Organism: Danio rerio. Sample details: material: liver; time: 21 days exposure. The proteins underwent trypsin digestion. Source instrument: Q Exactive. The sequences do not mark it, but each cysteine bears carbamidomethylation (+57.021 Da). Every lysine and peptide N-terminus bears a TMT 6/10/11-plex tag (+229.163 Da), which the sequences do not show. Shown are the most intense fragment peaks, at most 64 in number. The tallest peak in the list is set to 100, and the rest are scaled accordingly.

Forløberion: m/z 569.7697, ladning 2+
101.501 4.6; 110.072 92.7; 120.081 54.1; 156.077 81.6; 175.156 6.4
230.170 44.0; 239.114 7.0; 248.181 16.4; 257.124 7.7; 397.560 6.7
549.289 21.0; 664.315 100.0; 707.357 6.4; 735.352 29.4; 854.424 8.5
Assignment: FGDDAFTH
Confidence: 99%
Mods: only the fixed ones
Monoisotopic mass: 1137.5294 Da
Mass error: -4.0 ppm
Explained intensity: 91%
Bond coverage: 5 of 7
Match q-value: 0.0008
Protein match: Galectin (lgals2b, Q7SXJ0)
Measured neutral mass: 1137.525 Da
Peak labels: 156.077 -> y1 | 257.124 -> y2 | 549.289 -> b3 | 664.315 -> b4 | 735.352 -> b5 | 239.114 -> y2-H2O | 707.357 -> a5 | 110.072 -> immonium H | 120.081 -> immonium F | 230.170 -> cleaved tag